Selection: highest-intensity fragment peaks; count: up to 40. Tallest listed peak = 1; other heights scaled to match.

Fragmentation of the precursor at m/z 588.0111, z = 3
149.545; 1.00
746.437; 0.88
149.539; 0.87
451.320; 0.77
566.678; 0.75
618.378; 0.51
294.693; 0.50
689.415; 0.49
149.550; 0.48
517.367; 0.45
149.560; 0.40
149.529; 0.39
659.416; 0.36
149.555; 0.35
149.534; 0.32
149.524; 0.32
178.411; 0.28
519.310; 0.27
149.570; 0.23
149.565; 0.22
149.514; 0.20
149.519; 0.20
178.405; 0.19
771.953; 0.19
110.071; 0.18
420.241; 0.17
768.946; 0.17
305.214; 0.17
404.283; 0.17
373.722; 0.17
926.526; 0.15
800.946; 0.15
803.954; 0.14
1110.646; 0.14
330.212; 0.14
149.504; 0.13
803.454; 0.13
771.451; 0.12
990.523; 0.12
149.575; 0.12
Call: [TMTpro]-DVVAGPM[Oxidation]LAHK[TMTpro]
Match confidence: firm
Molecular formula: C66[13C]14H134N16[15N]4O21S | Calculated mass: 1761.0104 Da | Precursor error: +0.6 ppm | Intensity explained: 43% | Backbone bonds with an ion: 9 of 10 | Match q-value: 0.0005 | Organism: Homo sapiens | Measured neutral mass: 1761.011 Da | Specificity: one end was not made by the enzyme | Residues whose order the peaks leave open: P6-M7
Interpreted peaks: 110.071 imm H; 294.693 y2++; 305.214 tag ion; 330.212 y3++; 420.241 b1; 451.320 y1; 519.310 b2; 566.678 precursor-CH4SO+++; 618.378 b3; 659.416 y3; 689.415 b4; 746.437 b5; 926.526 b7-CH4SO; 990.523 b7; 1110.646 b9-CH4SO

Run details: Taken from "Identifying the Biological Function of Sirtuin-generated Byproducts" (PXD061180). Taxon: Homo sapiens. Experimental condition: strain: HCT116; material: cell lysate; extract: soluble fraction after 48-58 °C heat gradient; multiplexed treatments: water control, O-acetyl-ADP-ribose, ADP-ribose, nicotinamide, NAD, AMP (1 mM each). Digestion of the proteins employed trypsin. Spectra were acquired by HCD fragmentation; the instrument was Orbitrap Fusion Lumos.